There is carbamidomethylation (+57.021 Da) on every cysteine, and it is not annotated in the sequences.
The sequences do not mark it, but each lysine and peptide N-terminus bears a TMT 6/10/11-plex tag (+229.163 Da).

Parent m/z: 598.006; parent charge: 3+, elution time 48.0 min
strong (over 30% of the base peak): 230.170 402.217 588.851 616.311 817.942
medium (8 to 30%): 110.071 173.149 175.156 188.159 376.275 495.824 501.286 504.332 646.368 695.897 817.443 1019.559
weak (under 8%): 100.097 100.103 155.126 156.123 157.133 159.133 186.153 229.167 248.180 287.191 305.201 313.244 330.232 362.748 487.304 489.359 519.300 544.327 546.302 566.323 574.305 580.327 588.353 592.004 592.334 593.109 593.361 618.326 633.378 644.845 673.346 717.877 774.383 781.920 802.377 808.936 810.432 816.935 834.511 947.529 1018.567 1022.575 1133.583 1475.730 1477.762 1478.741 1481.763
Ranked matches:
1. GDVN[+0.9840]GEKEQK [99%]
Modifications: deamidation on N4; Formula: C68[13C]12H133N16[15N]3O26; Theoretical neutral mass: 1790.9983 Da; Matched intensity: 59%; Bond coverage: 8 of 9; Neutral mass: 1790.996 Da; Order taken from the database: G5-E6
Interpreted peaks:
230.170  whole tag
588.851  y6^2
616.311  b4
402.217  b2
376.275  y1
504.332  y2
646.368  y7^2
695.897  y8^2
501.286  b3
495.824  y4^2
633.378  y3
592.334  precursor-NH3^3
544.327  GEK internal
802.377  b6
287.191  b1
487.304  y2-NH3
580.327  b7^2
774.383  a6
644.845  b8^2
592.004  precursor-H2O^3

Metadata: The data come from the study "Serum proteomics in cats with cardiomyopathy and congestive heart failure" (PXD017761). The sample derives from Felis catus. Proteolytic enzyme: trypsin. Instrument for these spectra: Q Exactive.